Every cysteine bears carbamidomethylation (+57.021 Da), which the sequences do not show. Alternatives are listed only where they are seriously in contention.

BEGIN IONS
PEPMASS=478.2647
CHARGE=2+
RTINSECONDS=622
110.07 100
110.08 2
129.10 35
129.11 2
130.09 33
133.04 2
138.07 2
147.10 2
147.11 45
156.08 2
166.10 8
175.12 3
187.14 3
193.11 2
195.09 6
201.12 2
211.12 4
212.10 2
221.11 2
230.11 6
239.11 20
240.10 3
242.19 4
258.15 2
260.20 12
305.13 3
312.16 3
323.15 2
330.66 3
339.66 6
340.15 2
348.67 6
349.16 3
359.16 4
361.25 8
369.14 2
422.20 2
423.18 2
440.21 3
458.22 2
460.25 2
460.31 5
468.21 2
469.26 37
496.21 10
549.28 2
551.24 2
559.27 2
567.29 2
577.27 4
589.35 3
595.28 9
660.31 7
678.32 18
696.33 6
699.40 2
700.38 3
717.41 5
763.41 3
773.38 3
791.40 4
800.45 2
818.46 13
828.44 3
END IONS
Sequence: HTQEVTLK
Probability: 99%
PTMs: none
Calculated mass: 954.5134 Da
Precursor mass error: +1.5 ppm
Share of listed intensity explained: 83%
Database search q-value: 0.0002
Source protein: Venom factor isoform X1 (LOC106592053, A0ABM3DZ83)
Protein positions: 984-991
Protein's organism: Salmo salar
Order taken from the database: none
Labelled peaks: y1 (147.11), y2 (260.20), y3 (361.25), y4 (460.31), y5 (589.35), y6 (717.41), y7 (818.46), b2 (239.11), b4 (496.21), b5 (595.28), b6 (696.33), b6^2+ (348.67), y1-H2O (129.10), y1-NH3 (130.09), y2-H2O (242.19), y6-H2O (699.40), y6-NH3 (700.38), y7-H2O (800.45), b2-H2O (221.11), b3-H2O (349.16), b4-NH3^2+ (240.10), b5-H2O (577.27), b6-H2O (678.32), b6-H2O^2+ (339.66), b6-NH3^2+ (340.15), b7-H2O (791.40), a2 (211.12), a5 (567.29), prec-H2O^2+ (469.26), internal VT (201.12), internal TQ-H2O (212.10), internal TQ (230.11), internal TQE (359.16), internal TQEV (458.22), Imm-H (110.07)

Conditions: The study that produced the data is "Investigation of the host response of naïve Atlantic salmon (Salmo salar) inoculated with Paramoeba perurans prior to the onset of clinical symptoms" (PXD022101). In terms of species, the sample is from Salmo salar. The sample: material: blood serum. Proteins were cut into peptides with trypsin. The instrument was Q Exactive, and the fragmentation method was HCD.